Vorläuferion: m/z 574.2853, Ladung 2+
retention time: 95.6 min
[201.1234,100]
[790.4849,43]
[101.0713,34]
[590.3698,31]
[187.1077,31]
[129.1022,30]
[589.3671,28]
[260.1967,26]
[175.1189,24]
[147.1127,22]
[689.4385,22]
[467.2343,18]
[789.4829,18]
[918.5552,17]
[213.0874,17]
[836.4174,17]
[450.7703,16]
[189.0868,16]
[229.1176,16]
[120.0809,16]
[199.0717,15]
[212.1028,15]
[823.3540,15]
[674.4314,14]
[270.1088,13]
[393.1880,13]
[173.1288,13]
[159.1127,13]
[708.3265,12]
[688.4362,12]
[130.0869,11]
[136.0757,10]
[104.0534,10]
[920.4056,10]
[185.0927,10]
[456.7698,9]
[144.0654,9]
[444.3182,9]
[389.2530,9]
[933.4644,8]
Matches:
1. DVPGDIFAEGK - good, 90%
PTMs: none | Calculated mass: 1146.5557 Da | Error: +0.3 ppm | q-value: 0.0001 | Protein: Glucose-6-phosphate 1-dehydrogenase (DPMN_018013, A0A9D4NGH1) | Observed mass: 1146.556 Da | Order taken from the database: D1-V2, G4-G10
What each peak is: 120.08 imm. F | 129.10 y(1)-H2O | 130.09 y(1)-NH3 | 147.11 y(1) | 187.11 a(2) | 467.23 y(9)^2 | 836.42 y(8) | 933.46 y(9)
Likely also present: DLQTVSITLR (2+, m/z 573.33): 175.12 y(1) | 229.12 b(2) | 389.25 y(3) | 589.37 y(5) | 688.44 y(6) | 789.48 y(7)

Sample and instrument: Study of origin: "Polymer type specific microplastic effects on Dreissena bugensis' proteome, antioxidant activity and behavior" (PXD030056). The analysed material came from Dreissena rostriformis bugensis. Sample details: material: digestive gland. Enzyme used for proteolysis: trypsin. MS used: Q Exactive HF-X.